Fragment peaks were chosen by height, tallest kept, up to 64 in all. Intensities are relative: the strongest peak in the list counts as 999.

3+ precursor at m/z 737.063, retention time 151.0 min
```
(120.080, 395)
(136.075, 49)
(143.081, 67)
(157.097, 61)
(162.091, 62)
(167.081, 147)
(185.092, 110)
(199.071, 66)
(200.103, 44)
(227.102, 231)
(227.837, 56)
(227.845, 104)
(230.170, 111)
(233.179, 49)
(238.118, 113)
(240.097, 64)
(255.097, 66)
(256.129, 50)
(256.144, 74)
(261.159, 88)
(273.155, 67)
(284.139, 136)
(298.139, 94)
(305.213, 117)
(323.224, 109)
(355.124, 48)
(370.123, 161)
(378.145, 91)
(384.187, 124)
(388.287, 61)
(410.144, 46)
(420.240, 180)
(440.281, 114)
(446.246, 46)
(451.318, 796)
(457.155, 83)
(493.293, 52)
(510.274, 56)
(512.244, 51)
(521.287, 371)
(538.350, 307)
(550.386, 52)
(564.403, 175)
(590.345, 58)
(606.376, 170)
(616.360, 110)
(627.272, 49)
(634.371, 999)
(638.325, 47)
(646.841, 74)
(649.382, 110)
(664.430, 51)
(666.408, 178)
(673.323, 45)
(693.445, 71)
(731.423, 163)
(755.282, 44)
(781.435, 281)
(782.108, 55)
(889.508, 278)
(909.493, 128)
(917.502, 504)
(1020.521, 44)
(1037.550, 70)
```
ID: (+304.21)-DTLPWPSAQQDQSK(+304.21)
Confidence: 0.99
Mods: a TMTpro tag on the N-terminus and a TMTpro tag on K14 | Theoretical neutral mass: 2208.1672 Da | Bond coverage: 11 of 13 | Source protein: Neuron navigator 1 (NAV1, Q8NEY1) | Protein positions: 1797-1810 | Protein's organism: Homo sapiens | Precursor neutral mass: 2208.167 Da
Labelled peaks: 451.318 (y1); 538.350 (y2); 666.408 (y3); 781.435 (y4); 909.493 (y5); 1037.550 (y6); 646.841 (y9^2); 420.240 (b1); 521.287 (b2); 634.371 (b3); 731.423 (b4); 917.502 (b5); 649.382 (y3-NH3); 446.246 (y5-H2O^2); 1020.521 (y6-NH3); 510.274 (y6-H2O^2); 638.325 (y9-NH3^2); 616.360 (b3-H2O); 493.293 (a2); 606.376 (a3); 889.508 (a5); 157.097 (PS-CO internal); 167.081 (PS-H2O internal); 185.092 (PS internal); 200.103 (AQ internal); 238.118 (PSA-H2O internal); 256.129 (PSA internal); 256.144 (PW-CO internal); 284.139 (PW internal); 384.187 (PSAQ internal); 512.244 (PSAQQ internal); 627.272 (PSAQQD internal); 305.213 (tag ion)

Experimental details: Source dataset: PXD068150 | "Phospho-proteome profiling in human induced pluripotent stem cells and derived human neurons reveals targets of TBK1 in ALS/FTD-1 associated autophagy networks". Source species: Homo sapiens. Recorded for this sample: method: TMTpro 18-plex, Orbitrap HCD MS2. Digest: trypsin. Ions fragmented via HCD.